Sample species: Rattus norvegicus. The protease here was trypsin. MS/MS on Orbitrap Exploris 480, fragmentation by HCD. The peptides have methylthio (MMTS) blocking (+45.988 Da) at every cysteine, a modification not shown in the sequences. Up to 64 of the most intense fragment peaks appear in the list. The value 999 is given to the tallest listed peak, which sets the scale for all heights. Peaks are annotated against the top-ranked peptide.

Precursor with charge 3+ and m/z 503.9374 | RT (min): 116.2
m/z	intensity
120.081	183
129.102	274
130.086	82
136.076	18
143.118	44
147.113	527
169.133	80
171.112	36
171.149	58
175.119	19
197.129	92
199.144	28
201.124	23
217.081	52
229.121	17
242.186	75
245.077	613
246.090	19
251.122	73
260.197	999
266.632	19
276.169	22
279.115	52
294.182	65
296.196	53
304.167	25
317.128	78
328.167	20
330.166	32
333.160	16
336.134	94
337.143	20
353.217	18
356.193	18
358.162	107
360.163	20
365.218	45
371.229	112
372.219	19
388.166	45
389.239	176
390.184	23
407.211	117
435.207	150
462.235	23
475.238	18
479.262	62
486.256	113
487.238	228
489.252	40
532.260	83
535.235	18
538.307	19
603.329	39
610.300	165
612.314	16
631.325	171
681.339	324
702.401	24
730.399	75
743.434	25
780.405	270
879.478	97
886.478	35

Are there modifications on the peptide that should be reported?
No, none.

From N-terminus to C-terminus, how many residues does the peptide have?
Number of residues: 14.

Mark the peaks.
y1 +K: 147.113
y2 +F: 294.182
y3 +A: 365.218
y4 +N: 479.262
y5 +M: 610.300
y6 +A: 681.339
y7 +V: 780.405
y8 +V: 879.478
y10++ +PV: 538.307
b2 +MF: 279.115
b3 +G: 336.134
b4 +V: 435.207
b5 +P: 532.260
b6 +V: 631.325
b7 +V: 730.399
y1-H2O: 129.102
y1-NH3: 130.086
y2-H2O: 276.169
y4-NH3: 462.235
a2: 251.122
a4: 407.211
a6: 603.329
a7: 702.401
VPV internal: 296.196
FGV internal: 304.167
AMN internal: 317.128
GVPV internal: 353.217
AMNA internal: 388.166
Imm-F: 120.081

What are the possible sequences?
MFGVPVVVAMNAFK
How sure: 99%

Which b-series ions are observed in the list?
b2, b3, b4, b5, b6 and b7.

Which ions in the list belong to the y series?
y1, y2, y3, y4, y5, y6, y7, y8 and y10.